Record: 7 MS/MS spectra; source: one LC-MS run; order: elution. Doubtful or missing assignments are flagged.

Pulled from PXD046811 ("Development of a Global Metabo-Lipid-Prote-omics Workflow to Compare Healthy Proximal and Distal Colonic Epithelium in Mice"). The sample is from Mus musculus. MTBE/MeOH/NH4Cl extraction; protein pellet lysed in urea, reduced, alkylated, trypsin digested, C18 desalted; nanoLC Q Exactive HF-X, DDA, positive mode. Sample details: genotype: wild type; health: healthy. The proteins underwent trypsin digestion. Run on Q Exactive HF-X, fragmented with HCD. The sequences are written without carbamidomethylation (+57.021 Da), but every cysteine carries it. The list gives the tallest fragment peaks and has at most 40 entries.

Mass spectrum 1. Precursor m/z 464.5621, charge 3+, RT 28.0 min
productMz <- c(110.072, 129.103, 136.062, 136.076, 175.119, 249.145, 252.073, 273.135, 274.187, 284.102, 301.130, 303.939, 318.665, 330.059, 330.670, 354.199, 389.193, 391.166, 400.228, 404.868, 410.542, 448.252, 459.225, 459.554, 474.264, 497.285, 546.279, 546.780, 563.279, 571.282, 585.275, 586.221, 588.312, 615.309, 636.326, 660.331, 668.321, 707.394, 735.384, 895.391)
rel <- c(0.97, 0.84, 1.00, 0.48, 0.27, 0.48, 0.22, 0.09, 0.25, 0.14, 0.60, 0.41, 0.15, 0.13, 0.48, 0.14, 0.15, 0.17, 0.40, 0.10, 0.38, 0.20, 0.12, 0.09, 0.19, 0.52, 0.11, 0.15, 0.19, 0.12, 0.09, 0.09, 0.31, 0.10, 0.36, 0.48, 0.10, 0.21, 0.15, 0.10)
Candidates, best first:
- YHDTSYKPPAGR, 90%
Ion assignments: 110.072 = immonium H, 136.076 = immonium Y, 175.119 = y1, 249.145 = y5^2, 273.135 = a2, 301.130 = b2, 400.228 = y4, 497.285 = y5, 546.279 = y10^2, 546.780 = y10^2+i, 586.221 = b5-H2O, 895.391 = b7

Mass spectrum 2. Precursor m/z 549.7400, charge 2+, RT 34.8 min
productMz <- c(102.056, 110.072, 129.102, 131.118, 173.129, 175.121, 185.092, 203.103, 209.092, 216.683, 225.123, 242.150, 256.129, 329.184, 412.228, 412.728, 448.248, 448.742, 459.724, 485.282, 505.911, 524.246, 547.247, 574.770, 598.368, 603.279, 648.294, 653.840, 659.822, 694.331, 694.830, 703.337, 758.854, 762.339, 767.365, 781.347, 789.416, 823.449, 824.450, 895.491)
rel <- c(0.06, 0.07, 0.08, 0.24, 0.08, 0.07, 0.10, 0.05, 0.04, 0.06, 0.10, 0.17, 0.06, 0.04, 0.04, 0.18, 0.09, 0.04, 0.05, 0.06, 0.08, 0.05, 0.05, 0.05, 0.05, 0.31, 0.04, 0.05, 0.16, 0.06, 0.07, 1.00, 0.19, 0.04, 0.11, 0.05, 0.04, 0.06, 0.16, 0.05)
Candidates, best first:
- TSEAADDSFR, 90%
Ion assignments: 102.056 = immonium E, 175.121 = y1, 524.246 = y4, 781.347 = y7

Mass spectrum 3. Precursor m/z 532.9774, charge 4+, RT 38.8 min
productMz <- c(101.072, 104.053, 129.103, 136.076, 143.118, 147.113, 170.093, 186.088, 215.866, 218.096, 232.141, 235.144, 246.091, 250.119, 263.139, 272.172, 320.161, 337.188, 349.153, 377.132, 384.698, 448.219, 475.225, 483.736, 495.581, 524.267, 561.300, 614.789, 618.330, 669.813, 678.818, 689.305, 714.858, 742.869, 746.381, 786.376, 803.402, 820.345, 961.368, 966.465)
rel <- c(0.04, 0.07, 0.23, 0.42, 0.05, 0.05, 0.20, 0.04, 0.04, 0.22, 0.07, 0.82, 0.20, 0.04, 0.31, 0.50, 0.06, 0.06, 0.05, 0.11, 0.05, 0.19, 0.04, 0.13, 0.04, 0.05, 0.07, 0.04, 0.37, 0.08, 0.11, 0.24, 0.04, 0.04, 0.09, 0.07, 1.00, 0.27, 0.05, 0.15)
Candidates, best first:
- THNDCCINYSSVCQDKK, 60%
Ion assignments: 101.072 = immonium Q, 129.103 = y1-H2O, 136.076 = immonium Y, 147.113 = y1, 614.789 = y10^2
Likely also present: VYGQGLSEGR, charge 2, m/z 533.27; its peaks: 232.141 = y2, 263.139 = b2, 320.161 = b3, 448.219 = b4, 561.300 = y5, 746.381 = y7, 803.402 = y8, 966.465 = y9

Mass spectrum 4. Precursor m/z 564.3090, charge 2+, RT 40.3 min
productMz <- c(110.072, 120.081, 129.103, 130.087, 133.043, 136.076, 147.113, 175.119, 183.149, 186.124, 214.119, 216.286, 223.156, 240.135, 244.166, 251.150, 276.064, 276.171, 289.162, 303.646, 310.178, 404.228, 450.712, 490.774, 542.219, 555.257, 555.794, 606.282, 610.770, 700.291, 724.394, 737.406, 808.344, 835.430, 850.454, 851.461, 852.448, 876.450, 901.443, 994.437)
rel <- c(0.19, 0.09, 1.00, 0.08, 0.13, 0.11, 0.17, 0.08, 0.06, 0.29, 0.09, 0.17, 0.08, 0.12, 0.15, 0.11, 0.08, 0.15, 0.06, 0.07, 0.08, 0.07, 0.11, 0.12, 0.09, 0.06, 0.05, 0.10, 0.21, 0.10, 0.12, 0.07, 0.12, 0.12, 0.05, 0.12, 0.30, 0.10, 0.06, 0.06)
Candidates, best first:
- FKQAETLYK, 99%
Ion assignments: 120.081 = immonium F, 129.103 = y1-H2O, 130.087 = y1-NH3, 136.076 = immonium Y, 147.113 = y1, 276.171 = b2, 310.178 = y2, 404.228 = b3, 490.774 = y8^2, 555.794 = precursor-NH3^2, 724.394 = y6, 835.430 = y7-NH3, 852.448 = y7

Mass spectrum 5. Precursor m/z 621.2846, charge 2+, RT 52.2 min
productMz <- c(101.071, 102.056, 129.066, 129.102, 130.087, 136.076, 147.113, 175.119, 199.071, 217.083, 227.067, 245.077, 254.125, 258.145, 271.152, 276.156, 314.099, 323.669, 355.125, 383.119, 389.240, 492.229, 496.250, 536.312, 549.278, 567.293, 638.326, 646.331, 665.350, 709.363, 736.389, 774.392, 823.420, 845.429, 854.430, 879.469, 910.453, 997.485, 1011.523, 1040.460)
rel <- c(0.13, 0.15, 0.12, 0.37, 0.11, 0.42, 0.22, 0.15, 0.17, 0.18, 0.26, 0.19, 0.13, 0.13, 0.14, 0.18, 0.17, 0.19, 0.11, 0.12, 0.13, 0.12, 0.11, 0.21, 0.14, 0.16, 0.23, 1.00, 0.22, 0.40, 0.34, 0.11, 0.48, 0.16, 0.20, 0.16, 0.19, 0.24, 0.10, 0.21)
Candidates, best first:
- EDSSSAEFLEK, 90%
Ion assignments: 102.056 = a1, 129.102 = y1-H2O, 130.087 = y1-NH3, 147.113 = y1, 217.083 = a2, 227.067 = b2-H2O, 245.077 = b2, 258.145 = y2-H2O, 276.156 = y2, 314.099 = b3-H2O, 389.240 = y3, 536.312 = y4, 665.350 = y5, 736.389 = y6, 823.420 = y7, 910.453 = y8, 997.485 = y9

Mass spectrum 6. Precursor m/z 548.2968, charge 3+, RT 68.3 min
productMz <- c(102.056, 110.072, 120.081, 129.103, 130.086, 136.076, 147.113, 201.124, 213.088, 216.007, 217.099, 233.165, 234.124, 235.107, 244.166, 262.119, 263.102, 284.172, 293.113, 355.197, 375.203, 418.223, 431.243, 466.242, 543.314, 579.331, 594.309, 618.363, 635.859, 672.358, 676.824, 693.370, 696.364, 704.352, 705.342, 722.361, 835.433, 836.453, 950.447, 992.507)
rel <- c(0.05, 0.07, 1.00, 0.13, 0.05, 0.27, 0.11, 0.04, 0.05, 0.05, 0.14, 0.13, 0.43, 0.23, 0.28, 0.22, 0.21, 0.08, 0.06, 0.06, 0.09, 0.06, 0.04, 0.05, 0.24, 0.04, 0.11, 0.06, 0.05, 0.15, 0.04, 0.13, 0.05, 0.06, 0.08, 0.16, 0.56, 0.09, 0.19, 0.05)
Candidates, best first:
- KNLYVVTEAYEVSK, 60%
Ion assignments: 102.056 = immonium E, 129.103 = y1-H2O, 130.086 = y1-NH3, 136.076 = immonium Y, 147.113 = y1, 618.363 = b5, 696.364 = y6
Likely also present: NFIQYFHK, charge 2, m/z 548.78; its peaks: 262.119 = b2, 284.172 = y2, 375.203 = b3, 431.243 = y3, 722.361 = y5, 950.447 = b7

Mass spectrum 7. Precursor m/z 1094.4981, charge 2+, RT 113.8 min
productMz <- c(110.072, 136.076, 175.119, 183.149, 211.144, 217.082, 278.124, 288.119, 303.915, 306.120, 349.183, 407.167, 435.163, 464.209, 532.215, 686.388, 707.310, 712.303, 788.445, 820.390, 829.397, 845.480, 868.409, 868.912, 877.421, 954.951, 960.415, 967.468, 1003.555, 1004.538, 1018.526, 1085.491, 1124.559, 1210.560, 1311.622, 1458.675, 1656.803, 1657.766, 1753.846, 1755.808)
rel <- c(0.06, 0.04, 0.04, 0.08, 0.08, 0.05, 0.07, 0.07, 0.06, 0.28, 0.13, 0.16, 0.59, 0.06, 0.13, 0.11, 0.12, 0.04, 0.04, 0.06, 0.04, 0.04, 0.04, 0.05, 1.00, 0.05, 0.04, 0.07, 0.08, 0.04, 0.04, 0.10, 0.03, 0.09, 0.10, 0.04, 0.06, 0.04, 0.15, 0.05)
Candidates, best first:
- (pyro)-QGHEPPTFTGWFLGWDSSR, 99%
Ion assignments: 110.072 = immonium H, 175.119 = y1, 278.124 = a3, 306.120 = b3, 349.183 = y3, 407.167 = a4, 435.163 = b4, 464.209 = y4, 532.215 = b5, 707.310 = y6, 712.303 = b7-H2O, 820.390 = y7, 868.409 = y15-H2O^2, 868.912 = y15-NH3^2, 877.421 = y15^2, 960.415 = b9-H2O, 967.468 = y8, 1085.491 = precursor-H2O^2, 1210.560 = y10, 1311.622 = y11, 1458.675 = y12, 1656.803 = y14, 1753.846 = y15